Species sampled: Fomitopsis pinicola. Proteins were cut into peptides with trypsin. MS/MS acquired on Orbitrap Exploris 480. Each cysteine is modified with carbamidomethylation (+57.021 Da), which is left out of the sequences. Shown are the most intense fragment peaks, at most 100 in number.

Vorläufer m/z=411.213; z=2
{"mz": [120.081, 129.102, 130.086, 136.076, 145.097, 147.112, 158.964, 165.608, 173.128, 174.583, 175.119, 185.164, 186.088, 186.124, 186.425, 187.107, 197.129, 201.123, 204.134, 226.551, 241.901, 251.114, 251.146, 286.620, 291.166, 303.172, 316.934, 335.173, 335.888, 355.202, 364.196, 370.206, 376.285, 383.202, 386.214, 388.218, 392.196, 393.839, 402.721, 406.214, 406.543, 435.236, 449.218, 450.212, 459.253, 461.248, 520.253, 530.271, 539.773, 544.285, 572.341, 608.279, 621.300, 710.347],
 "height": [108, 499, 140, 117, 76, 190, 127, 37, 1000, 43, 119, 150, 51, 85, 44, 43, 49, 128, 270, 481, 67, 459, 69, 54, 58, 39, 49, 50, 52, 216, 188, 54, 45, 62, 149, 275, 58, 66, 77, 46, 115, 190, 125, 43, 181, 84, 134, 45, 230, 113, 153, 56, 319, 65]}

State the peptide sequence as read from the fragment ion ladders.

Neutral precursor mass: 820.411 Da, from m/z 411.213 at charge 2+.

y series, C-terminal end first, starting from the mass of water plus a proton (19.018):
y1 147.112: +128.094 = K
y2 204.134: +57.022 = G
y3 335.173: +131.039 = M
y4 392.196: +57.023 = G
y5 449.218: +57.022 = G
y6 520.253: +71.035 = A
y7 621.300: +101.047 = T
Final y -> MH+: 200.12 = maybe L/I + S, or T + V; order not shown

Result: [200.12]TAGGMGK, incomplete where a mass is shown.

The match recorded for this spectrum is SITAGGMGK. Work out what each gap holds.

- SI: calculated 200.116, observed 200.12
The peptide's calculated mass is 820.411 Da.

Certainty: near certain
Fragment matches:
147.11 → y1+
204.13 → y2+
335.17 → y3+
392.20 → y4+
449.22 → y5+
520.25 → y6+
621.30 → y7+
201.12 → b2+
129.10 → y1-H2O+
130.09 → y1-NH3+
186.12 → y2-H2O+
187.11 → y2-NH3+
355.20 → b4-H2O+
173.13 → a2+
186.09 → int(AGG)